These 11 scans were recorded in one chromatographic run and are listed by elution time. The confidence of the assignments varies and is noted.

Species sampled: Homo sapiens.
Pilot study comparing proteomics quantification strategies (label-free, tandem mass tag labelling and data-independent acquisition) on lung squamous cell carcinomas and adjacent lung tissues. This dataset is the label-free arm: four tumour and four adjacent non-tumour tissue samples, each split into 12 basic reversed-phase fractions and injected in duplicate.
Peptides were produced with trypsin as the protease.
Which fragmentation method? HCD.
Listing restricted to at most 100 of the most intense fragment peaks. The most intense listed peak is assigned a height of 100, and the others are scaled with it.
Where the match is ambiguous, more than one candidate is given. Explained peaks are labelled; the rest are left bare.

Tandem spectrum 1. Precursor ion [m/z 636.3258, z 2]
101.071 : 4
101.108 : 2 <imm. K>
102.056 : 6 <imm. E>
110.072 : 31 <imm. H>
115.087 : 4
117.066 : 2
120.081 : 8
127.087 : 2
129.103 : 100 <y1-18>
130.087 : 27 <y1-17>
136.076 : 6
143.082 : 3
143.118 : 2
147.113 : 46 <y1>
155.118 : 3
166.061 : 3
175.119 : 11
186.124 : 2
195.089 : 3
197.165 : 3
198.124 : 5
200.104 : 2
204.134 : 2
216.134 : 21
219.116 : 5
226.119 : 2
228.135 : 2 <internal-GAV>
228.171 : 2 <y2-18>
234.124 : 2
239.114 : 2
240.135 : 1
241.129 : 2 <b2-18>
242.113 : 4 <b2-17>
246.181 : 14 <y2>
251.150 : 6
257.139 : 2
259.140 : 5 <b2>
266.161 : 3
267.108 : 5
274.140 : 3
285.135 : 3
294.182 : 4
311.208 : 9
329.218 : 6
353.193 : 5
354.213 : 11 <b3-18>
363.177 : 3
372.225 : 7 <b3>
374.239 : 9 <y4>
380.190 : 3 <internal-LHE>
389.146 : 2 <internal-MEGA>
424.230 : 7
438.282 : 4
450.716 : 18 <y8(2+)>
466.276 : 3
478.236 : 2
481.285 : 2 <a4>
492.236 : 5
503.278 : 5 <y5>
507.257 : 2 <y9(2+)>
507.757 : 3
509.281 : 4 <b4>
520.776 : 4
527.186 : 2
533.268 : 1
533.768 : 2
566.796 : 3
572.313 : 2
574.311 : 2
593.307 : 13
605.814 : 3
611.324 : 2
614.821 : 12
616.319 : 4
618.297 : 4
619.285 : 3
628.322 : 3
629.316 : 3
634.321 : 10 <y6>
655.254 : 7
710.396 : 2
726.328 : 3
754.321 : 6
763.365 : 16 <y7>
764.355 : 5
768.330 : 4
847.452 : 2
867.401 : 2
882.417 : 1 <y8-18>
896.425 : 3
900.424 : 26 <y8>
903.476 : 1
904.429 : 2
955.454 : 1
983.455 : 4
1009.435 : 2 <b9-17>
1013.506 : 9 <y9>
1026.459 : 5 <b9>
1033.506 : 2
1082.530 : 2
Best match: [Carbamyl]-SKLHEMEGAVK
Confidence in the match: very strong, 99%
Other candidates: none

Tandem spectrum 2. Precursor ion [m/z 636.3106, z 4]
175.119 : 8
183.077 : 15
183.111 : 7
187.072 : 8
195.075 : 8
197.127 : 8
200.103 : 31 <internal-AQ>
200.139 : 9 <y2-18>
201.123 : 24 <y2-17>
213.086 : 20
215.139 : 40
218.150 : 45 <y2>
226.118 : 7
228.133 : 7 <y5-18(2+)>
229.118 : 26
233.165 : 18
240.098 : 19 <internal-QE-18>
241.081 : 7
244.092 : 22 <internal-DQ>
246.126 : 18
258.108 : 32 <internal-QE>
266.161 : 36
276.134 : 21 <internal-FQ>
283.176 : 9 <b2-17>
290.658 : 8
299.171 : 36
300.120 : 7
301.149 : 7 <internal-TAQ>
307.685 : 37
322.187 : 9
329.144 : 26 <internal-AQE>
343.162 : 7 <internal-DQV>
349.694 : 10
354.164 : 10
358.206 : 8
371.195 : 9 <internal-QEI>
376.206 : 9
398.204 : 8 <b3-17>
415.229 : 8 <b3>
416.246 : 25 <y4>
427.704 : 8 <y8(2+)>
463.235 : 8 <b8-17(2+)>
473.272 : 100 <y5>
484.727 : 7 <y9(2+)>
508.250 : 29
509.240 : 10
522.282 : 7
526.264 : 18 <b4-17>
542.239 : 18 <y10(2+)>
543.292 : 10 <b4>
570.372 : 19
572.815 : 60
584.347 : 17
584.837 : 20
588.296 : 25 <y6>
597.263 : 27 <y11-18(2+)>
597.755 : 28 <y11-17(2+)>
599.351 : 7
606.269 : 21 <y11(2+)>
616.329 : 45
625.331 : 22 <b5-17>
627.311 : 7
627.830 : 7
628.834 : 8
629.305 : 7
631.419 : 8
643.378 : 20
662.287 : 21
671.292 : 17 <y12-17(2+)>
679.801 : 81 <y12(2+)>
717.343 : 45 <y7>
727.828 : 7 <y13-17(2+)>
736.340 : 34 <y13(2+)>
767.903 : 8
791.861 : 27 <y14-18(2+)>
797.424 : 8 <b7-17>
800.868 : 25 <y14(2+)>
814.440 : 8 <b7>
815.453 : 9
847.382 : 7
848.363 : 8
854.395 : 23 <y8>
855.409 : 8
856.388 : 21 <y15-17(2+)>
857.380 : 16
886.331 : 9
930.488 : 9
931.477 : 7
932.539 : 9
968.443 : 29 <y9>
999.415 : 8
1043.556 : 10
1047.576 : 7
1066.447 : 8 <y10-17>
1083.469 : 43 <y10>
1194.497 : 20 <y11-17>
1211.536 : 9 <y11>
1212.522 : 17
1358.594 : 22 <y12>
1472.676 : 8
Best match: [Carbamyl]-KKDQVTAQEIFQDNHEDGPTAK
Confidence in the match: very strong, 99%
Other candidates: none

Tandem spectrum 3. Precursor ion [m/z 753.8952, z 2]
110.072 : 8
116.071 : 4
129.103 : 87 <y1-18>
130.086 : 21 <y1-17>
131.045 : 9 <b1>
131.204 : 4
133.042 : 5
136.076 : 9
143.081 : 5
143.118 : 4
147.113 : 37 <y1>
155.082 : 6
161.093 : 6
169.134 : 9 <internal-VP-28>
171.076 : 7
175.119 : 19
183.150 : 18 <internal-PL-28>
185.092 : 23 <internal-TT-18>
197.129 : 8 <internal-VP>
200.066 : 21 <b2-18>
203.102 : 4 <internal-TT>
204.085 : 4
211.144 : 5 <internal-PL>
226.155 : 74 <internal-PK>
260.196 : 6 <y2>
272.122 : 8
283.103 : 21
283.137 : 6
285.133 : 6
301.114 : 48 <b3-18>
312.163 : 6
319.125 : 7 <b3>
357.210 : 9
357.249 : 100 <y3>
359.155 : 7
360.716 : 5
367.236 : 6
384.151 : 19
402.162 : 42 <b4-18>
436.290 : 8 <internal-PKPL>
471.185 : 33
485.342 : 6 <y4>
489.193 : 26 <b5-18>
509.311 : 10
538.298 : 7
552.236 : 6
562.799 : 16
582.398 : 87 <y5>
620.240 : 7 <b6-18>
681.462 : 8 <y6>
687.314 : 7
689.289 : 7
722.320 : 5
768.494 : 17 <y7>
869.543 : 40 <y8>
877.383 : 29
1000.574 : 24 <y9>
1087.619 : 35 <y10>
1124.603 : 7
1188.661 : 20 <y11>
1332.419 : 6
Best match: [Carbamyl]-SSTTSMTSVPKPLK
Confidence in the match: very strong, 99%
Other candidates: none

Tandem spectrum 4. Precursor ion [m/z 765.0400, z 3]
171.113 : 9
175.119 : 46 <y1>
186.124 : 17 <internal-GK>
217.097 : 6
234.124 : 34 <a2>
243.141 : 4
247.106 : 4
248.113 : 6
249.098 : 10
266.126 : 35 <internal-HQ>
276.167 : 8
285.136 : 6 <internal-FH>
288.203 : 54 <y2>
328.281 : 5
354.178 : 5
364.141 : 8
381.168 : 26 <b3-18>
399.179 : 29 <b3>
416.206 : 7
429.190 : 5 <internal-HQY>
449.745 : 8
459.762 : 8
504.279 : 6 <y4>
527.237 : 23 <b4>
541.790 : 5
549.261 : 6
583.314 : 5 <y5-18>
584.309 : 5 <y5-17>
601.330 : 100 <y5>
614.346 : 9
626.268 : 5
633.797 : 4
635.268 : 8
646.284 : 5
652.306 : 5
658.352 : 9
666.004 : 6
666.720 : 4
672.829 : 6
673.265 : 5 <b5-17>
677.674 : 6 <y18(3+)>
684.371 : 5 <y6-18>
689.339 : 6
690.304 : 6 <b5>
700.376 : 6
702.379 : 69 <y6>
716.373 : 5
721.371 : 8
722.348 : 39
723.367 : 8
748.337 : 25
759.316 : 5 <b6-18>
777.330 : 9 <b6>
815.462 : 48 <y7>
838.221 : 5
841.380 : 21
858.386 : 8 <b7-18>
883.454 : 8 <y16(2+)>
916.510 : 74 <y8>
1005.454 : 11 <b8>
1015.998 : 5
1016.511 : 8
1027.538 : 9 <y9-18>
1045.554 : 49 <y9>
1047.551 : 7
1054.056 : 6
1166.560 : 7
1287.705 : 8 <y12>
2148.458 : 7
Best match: NFHQYSVEGGKETLTPSELR isolated at M+1
Confidence in the match: strong, 90%
Other candidates: none

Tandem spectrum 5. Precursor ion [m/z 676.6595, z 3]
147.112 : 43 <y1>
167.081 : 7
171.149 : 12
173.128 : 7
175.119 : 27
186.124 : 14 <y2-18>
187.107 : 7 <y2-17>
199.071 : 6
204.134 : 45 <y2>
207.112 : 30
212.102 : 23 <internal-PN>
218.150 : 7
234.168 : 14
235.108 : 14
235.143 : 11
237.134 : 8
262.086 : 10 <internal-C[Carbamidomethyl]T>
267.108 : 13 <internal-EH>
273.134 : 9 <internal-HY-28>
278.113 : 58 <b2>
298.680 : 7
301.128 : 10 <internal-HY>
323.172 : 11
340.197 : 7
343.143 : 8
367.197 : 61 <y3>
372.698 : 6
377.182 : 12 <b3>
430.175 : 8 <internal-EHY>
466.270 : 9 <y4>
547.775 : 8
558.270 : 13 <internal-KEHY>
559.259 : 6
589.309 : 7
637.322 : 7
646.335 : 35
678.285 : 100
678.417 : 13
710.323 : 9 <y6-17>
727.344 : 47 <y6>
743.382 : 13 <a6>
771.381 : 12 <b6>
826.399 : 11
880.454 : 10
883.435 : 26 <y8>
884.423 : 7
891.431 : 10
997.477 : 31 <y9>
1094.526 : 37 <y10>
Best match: [Carbamyl]-AYVKEHYPNGVC[Carbamidomethyl]TVYGK
Confidence in the match: very strong, 99%
Other candidates: none

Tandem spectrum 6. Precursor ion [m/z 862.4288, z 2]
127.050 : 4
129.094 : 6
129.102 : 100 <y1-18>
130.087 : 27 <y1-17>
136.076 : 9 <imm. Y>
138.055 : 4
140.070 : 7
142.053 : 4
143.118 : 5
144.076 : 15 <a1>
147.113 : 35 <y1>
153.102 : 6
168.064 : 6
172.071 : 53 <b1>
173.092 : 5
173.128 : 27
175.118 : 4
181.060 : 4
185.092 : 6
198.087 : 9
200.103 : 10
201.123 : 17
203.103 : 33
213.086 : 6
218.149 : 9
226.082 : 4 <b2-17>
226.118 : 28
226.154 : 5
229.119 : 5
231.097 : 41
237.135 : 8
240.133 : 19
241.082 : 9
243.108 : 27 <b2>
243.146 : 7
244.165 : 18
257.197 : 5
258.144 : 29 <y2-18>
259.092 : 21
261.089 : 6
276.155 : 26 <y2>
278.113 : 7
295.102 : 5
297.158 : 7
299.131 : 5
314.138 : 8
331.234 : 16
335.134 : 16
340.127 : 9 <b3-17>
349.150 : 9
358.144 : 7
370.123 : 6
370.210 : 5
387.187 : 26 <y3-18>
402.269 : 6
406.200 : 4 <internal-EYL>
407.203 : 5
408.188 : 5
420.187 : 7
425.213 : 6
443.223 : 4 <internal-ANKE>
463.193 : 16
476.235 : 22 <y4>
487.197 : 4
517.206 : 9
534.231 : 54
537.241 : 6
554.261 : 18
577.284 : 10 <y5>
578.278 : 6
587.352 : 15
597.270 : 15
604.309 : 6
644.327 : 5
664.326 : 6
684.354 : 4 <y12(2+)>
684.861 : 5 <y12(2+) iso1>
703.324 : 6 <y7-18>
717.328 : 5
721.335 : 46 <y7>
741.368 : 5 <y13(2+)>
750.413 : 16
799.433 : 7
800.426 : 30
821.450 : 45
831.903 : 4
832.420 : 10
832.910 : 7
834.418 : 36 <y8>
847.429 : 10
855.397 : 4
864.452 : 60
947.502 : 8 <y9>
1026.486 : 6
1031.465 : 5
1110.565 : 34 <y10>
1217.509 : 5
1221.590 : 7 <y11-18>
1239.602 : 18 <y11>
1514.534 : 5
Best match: [Carbamyl]-QANKEYLLGSTAEEK
Confidence in the match: very strong, 99%
Other candidates: none

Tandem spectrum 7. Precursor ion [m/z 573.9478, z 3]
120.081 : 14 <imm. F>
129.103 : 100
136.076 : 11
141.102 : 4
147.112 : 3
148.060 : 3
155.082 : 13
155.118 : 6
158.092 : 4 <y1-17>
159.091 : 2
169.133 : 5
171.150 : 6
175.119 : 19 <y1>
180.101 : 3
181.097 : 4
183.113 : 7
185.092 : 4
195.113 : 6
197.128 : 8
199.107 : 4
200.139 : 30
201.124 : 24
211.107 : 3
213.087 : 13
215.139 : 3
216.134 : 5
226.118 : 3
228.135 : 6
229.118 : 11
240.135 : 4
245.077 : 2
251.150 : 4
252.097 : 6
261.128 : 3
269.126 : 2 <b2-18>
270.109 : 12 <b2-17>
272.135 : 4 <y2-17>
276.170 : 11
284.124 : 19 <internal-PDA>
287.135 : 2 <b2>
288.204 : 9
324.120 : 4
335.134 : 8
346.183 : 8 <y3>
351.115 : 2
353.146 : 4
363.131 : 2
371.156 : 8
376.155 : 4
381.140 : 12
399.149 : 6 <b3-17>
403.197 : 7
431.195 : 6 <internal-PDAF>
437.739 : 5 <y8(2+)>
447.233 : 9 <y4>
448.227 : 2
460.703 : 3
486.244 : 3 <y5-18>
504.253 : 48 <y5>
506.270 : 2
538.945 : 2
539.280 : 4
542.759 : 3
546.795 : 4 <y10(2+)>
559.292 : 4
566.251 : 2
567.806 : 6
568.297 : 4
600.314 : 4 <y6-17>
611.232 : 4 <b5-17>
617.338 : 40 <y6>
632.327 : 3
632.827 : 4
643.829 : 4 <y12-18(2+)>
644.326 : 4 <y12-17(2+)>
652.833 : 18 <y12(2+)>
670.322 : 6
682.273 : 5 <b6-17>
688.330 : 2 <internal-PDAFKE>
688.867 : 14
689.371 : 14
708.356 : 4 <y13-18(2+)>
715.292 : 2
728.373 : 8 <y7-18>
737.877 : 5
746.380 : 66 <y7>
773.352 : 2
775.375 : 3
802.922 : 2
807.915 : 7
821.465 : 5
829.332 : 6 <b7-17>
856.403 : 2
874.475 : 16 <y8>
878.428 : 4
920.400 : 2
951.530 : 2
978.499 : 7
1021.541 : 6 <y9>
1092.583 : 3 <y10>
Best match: [Carbamyl]-KDEPDAFKELGTGNR
Confidence in the match: very strong, 99%
Other candidates: none

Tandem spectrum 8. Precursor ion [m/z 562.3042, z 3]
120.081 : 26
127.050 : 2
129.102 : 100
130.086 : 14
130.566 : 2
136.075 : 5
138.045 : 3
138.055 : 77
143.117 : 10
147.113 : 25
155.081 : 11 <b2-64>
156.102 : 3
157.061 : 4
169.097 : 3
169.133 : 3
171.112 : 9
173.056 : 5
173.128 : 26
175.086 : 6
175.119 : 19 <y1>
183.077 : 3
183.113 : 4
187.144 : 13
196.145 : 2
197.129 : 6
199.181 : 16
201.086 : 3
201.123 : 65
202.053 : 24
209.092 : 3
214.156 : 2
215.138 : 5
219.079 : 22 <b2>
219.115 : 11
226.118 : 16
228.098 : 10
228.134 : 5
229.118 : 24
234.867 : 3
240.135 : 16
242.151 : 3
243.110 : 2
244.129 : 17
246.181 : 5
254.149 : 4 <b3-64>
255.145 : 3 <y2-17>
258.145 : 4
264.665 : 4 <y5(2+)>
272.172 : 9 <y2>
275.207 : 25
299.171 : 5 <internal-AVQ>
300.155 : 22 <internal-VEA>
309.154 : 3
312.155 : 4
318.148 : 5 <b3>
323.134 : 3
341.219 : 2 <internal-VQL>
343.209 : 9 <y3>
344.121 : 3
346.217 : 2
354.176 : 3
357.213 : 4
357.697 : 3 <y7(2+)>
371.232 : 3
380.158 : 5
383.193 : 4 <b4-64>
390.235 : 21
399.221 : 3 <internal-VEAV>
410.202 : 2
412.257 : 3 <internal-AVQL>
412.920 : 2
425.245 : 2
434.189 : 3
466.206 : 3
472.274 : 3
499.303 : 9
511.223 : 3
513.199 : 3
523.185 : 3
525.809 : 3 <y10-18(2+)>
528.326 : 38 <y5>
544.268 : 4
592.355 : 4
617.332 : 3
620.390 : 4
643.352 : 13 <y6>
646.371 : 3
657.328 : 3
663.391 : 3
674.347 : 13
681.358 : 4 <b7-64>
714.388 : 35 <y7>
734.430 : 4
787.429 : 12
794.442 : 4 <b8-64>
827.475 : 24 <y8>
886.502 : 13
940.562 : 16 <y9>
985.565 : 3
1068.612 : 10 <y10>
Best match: AM[Oxidation]VEAVQLIADGKAPR
Confidence in the match: very strong, 99%
Other candidates: none
Further peaks fit a co-eluting peptide: DLTIEKVVINGQEVK (3+, m/z 562.32): y1 (147.113), b2 (229.118), y2 (246.181), y6 (674.347), y7 (787.429), y8 (886.502), y9 (985.565)

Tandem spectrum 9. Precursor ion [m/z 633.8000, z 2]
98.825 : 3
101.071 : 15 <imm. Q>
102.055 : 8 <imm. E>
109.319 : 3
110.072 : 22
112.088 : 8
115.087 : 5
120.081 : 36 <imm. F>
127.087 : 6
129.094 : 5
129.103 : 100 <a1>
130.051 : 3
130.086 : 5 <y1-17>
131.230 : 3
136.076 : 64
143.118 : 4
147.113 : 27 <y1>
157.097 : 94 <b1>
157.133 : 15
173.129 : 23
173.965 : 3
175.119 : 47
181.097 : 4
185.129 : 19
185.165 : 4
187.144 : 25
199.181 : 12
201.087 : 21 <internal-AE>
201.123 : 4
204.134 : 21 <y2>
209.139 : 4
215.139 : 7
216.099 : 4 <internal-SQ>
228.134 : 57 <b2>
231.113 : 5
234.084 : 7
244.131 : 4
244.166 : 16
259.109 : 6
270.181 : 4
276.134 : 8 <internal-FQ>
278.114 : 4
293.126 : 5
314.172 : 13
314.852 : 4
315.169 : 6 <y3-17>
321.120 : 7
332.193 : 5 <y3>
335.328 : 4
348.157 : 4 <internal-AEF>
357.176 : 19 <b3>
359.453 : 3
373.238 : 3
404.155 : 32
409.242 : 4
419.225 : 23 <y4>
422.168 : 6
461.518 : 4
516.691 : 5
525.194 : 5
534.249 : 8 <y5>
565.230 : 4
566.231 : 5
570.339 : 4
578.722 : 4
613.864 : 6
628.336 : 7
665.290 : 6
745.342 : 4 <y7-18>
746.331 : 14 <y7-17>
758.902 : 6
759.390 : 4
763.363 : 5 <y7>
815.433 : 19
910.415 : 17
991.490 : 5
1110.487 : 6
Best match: [Carbamyl]-LAEFQTDSQGK
Confidence in the match: very strong, 99%
Other candidates: none

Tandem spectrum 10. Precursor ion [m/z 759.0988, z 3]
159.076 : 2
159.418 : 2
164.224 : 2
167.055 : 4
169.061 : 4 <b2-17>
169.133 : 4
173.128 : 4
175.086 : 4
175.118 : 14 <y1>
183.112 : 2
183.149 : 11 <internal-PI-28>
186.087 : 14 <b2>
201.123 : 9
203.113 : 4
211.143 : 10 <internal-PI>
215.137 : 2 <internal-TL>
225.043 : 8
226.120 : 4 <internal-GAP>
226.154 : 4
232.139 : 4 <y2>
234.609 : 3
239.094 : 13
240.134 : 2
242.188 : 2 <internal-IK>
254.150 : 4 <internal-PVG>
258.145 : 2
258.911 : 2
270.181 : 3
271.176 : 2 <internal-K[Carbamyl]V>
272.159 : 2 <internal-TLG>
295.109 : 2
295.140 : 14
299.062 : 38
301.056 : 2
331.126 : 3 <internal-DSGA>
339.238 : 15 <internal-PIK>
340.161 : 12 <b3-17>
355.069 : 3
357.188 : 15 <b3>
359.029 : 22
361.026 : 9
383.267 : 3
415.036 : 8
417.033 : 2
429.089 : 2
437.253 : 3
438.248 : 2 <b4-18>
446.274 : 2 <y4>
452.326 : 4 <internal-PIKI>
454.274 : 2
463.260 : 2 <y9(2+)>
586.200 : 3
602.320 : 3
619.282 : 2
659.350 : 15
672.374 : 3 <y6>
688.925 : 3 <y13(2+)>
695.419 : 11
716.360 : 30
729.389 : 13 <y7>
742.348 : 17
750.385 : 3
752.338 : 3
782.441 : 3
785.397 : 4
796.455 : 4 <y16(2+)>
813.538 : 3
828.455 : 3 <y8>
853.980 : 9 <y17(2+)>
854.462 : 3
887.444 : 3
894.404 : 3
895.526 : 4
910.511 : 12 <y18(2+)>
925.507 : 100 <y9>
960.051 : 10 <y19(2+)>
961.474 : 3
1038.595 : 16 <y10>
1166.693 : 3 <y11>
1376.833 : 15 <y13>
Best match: GQK[Carbamyl]VLDSGAPIKIPVGPETLGR
Confidence in the match: weak, 50%
Other candidates: [Carbamyl]-GQKVLDSGAPIKIPVGPETLGR (weak, 45%)

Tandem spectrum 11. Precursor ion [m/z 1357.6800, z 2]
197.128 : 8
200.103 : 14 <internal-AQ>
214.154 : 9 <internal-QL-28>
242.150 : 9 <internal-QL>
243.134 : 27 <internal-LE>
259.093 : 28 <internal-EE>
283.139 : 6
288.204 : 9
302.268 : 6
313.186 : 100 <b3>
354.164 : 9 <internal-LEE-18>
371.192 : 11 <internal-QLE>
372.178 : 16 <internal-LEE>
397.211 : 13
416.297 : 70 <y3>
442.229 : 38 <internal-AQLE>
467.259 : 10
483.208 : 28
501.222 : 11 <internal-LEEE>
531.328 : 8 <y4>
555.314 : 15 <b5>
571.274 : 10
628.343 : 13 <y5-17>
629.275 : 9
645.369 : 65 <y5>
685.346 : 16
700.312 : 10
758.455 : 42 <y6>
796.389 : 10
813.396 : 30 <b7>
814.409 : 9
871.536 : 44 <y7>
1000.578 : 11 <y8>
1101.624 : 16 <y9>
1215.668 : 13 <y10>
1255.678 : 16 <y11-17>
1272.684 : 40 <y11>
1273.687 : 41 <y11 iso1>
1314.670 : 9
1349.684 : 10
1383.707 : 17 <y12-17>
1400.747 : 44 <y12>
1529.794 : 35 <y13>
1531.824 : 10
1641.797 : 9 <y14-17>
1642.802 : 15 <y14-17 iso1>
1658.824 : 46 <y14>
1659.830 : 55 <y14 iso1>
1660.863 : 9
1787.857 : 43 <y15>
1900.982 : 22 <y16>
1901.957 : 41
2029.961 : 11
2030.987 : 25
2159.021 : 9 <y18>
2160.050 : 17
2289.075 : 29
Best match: IAQLEEELEEEQGNTELINDRLK isolated at M+1
Confidence in the match: strong, 90%
Other candidates: none